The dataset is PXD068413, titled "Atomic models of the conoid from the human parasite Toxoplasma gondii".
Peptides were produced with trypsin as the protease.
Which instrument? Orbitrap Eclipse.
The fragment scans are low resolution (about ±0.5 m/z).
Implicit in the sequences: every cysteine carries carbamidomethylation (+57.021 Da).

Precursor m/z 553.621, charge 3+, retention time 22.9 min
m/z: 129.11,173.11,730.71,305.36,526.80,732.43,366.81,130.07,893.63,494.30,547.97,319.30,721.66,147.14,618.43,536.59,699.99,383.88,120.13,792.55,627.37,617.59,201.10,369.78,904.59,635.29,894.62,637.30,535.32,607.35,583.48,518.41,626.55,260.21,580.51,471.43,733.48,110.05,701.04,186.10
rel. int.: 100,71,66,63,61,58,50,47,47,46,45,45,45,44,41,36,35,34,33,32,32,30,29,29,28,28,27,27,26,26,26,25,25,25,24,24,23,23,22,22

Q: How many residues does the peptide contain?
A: The peptide has 15 residues.

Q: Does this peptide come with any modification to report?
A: Nope.

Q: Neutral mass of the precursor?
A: 1657.841 Da, calculated as (m/z − 1.00728) × 3.

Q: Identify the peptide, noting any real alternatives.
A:
* GGKEQHETGQISFLK [0.99]

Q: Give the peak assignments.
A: 110.05 H immonium; 120.13 F immonium; 129.11 y1-H2O+; 147.14 y1+; 260.21 y2+; 319.30 b6++; 383.88 b7++; 494.30 y4+; 526.80 b10++; 547.97 prec-H2O+++; 580.51 y10++; 583.48 b11++; 607.35 y5+; 635.29 y11-H2O++; 637.30 b6+; 792.55 y7+; 893.63 y8+; 894.62 y8+ iso1

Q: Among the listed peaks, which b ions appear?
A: b6, b7, b10 and b11.

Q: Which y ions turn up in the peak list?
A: y1, y2, y4, y5, y7, y8 and y10.

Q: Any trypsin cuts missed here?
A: Uncut after K3; total 1.